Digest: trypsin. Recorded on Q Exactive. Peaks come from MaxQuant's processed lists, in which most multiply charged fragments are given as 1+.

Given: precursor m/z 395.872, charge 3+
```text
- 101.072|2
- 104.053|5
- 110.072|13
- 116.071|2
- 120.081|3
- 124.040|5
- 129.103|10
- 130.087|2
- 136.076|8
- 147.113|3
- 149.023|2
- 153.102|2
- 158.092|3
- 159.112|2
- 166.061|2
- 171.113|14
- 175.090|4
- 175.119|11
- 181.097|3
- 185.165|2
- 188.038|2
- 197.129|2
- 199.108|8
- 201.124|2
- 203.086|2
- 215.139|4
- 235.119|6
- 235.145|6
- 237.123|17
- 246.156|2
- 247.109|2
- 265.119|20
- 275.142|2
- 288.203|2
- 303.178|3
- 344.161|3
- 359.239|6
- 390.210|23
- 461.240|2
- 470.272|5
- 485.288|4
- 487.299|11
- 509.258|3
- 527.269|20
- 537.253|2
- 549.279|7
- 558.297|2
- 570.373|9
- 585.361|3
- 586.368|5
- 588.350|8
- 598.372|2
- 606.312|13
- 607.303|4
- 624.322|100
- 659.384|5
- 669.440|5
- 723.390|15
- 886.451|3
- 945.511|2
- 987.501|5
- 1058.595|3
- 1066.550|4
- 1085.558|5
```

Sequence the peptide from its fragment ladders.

The precursor sits at m/z 395.872 with charge 3+, so the neutral mass is 1184.594 Da.

y ions: C-terminus first, starting mass water plus a proton (19.018):
y1 175.119: +156.101 = R
y ion 303.178: +128.059 = tentatively Q, or A + G, order unknown
y ion 390.210: +87.032 = S
y ion 527.269: +137.059 = H
y ion 624.322: +97.053 = P
y ion 723.390: +99.068 = V
y ion 886.451: +163.061 = Y
y ion 987.501: +101.050 = T
MH+ exceeds the last y ion by 198.10, corresponding to tentatively P + T, order unknown

Reading, N- to C-terminus: [198.10]TYVPHS[128.059]R (unresolved stretches are given as masses).

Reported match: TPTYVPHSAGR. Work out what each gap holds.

198.10 = TP (calculated 198.100)
128.059 = AG (calculated 128.059)
Calculated mass 1184.594 Da; observed 1184.594 Da.

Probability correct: 0.99
Matched peaks: 175.119 y1 | 303.178 y3 | 390.210 y4 | 527.269 y5 | 624.322 y6 | 723.390 y7 | 886.451 y8 | 987.501 y9 | 199.108 b2 | 158.092 y1-NH3 | 509.258 y5-H2O | 606.312 y6-H2O | 1066.550 y10-H2O | 181.097 b2-H2O | 171.113 a2 | 197.129 internal VP | 235.119 internal PH | 237.123 internal TY-CO | 247.109 internal TY-H2O | 265.119 internal TY | 461.240 internal PTYV | 558.297 internal PTYVP | 110.072 immonium H | 136.076 immonium Y